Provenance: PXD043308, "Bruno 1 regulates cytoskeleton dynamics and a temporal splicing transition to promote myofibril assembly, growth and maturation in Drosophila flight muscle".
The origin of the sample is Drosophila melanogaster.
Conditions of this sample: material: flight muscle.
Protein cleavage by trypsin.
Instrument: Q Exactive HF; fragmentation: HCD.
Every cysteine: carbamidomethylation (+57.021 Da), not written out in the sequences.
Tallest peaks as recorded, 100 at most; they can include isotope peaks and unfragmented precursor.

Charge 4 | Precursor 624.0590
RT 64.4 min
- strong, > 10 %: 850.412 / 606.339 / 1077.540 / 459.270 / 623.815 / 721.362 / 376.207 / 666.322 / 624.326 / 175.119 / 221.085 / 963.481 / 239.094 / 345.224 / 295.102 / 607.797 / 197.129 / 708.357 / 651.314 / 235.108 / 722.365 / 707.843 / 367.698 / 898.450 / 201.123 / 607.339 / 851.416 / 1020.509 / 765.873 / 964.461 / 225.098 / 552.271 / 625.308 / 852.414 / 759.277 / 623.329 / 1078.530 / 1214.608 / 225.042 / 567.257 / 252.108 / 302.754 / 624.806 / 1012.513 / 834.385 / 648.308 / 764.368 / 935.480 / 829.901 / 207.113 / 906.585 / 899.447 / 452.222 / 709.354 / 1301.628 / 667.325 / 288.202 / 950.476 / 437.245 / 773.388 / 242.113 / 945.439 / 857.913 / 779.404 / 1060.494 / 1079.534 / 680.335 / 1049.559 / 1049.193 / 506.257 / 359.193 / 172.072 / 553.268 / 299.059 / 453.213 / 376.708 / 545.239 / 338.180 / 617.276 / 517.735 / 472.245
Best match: VSLHDNLGNELSHNIEDFNGLR (almost certain)
Modifications: none
Monoisotopic mass: 2492.2044 Da
Mass error: +1.0 ppm
Explained intensity: 53%
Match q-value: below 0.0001
Protein: Nuclear pore membrane glycoprotein 210 (Gp210, A1Z6H7)
Residues: 1375-1396
Species: Drosophila melanogaster
Peaks accounted for: GN internal 172.072, y1 175.119, SL internal 201.123, SH internal 225.098, HN internal 252.108, y2 288.202, SLH internal 338.180, y3 345.224, b4 437.245, SLHD internal 453.213, y4 459.270, y12³⁺ 472.245, b5 552.271, y5 606.339, y5 M+1 607.339, y10²⁺ 607.797, b6-H2O 648.308, y11²⁺ 651.314, b6 666.322, b6 M+1 667.325, y12²⁺ 707.843, y6 721.362, y6 M+1 722.365, b14²⁺ 765.873, b7 779.404, y7 850.412, y7 M+1 851.416, y7 M+2 852.414, y15²⁺ 857.913, b9 950.476, y8 963.481, y9-NH3 1060.494, y9 1077.540, y10 1214.608, y11 1301.628